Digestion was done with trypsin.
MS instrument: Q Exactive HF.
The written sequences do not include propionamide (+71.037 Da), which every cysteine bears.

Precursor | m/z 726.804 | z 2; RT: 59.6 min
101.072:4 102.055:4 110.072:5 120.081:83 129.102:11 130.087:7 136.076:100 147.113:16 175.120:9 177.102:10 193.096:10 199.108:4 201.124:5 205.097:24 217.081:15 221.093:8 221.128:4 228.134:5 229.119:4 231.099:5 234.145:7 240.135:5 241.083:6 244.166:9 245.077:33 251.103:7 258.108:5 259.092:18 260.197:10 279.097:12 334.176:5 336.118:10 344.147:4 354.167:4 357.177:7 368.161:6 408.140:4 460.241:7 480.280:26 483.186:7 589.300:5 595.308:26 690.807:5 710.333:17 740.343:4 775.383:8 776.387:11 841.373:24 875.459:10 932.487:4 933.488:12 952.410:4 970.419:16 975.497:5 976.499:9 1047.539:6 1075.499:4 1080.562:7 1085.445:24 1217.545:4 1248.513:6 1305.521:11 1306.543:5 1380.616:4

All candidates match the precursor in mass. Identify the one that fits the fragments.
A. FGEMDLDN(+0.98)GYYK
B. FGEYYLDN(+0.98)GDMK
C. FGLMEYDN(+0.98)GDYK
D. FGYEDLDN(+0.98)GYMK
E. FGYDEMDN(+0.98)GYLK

E (FGYDEMDN(+0.98)GYLK).

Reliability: 0.99
Peak assignments: 102.06 is imm(E) | 120.08 is imm(F) | 129.10 is y1-H2O | 130.09 is y1-NH3 | 136.08 is imm(Y) | 147.11 is y1 | 177.10 is a2 | 193.10 is int(GY-CO) | 205.10 is b2 | 217.08 is int(DE-CO) | 221.09 is int(GY) | 245.08 is int(DE) | 251.10 is int(YD-CO) | 260.20 is y2 | 279.10 is int(YD) | 334.18 is int(GYL) | 336.12 is int(GYD) | 368.16 is b3 | 408.14 is int(YDE) | 480.28 is y4 | 483.19 is b4 | 595.31 is y5 | 710.33 is y6 | 841.37 is y7 | 952.41 is y8-H2O | 970.42 is y8 | 1085.45 is y9 | 1248.51 is y10 | 1305.52 is y11